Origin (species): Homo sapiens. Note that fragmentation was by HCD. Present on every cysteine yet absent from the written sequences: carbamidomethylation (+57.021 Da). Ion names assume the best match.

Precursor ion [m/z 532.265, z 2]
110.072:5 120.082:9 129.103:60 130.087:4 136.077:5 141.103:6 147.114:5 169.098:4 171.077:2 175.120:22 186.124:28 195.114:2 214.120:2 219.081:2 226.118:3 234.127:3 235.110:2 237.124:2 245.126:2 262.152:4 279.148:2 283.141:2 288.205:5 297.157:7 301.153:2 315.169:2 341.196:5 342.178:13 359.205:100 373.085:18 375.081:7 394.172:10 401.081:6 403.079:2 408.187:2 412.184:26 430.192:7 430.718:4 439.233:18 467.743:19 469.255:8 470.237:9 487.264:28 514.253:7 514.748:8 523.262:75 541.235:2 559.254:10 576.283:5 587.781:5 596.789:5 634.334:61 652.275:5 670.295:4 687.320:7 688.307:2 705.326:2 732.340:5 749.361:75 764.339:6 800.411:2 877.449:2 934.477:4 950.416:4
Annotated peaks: 120.082 = imm(F), 175.120 = y1, 186.124 = int GK, 226.118 = int QP, 245.126 = y2-NH3, 262.152 = y2, 297.157 = b3-H2O, 301.153 = int GKD, 315.169 = b3, 341.196 = y3-H2O, 342.178 = y3-NH3, 359.205 = y3, 412.184 = b4-H2O, 430.192 = b4, 430.718 = y7-NH3^2, 439.233 = y7^2, 467.743 = y8^2, 469.255 = y4-H2O, 470.237 = y4-NH3, 487.264 = y4, 523.262 = p-H2O^2, 559.254 = b5-H2O, 634.334 = y5, 705.326 = b6, 732.340 = y6-NH3, 749.361 = y6, 877.449 = y7, 934.477 = y8
Proposed peptide: EGKDFQPSR, confident
Mods: none
Molecular formula: C45H70N14O16
Matched intensity: 71%
Bond coverage: 8 of 8
Protein: Coatomer subunit beta' (COPB2, P35606)
Species: Homo sapiens
Measured neutral mass: 1062.515 Da
Order not fixed by the main ion series: none